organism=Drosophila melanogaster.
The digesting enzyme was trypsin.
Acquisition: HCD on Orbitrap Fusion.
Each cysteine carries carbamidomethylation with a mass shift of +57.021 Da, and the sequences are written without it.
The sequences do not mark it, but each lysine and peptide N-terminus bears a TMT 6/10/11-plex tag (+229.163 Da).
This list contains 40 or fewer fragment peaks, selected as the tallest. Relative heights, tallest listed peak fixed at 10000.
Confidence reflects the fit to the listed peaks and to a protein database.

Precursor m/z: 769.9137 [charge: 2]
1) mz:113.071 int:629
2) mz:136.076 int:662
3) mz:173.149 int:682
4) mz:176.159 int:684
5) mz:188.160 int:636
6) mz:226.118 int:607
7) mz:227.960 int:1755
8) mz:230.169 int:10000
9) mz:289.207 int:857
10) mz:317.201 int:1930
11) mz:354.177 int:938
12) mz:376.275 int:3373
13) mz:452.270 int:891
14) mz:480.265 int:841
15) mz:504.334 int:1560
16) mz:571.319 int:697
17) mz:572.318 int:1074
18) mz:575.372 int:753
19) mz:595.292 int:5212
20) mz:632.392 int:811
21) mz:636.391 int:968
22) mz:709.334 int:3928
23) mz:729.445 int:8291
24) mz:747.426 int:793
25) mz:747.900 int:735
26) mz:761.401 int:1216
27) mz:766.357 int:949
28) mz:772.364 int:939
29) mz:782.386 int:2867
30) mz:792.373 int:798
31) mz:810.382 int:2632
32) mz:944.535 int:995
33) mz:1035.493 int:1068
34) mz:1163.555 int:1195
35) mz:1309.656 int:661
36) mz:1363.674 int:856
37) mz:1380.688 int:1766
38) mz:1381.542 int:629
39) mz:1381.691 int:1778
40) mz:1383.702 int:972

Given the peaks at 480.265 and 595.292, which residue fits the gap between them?
Gap: 115.027 | Match: aspartate (D) | Residue mass: 115.027

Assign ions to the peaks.
mz,ion
230.17,intact tag
729.45,y5+
595.29,b3+
709.33,b4+
376.28,y1+
782.39,a5+
810.38,b5+
317.20,b1+
504.33,y2+
761.40,prec-NH3++
1163.56,b9+
1035.49,b8+
944.54,y7+
354.18,int PGAQ
452.27,a2+
289.21,a1+
480.27,b2+
632.39,y4+
792.37,b5-H2O+
575.37,y3+
136.08,Y immonium
226.12,int PGA

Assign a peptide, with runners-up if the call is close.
{"SYDNTPGAQK": "99%"}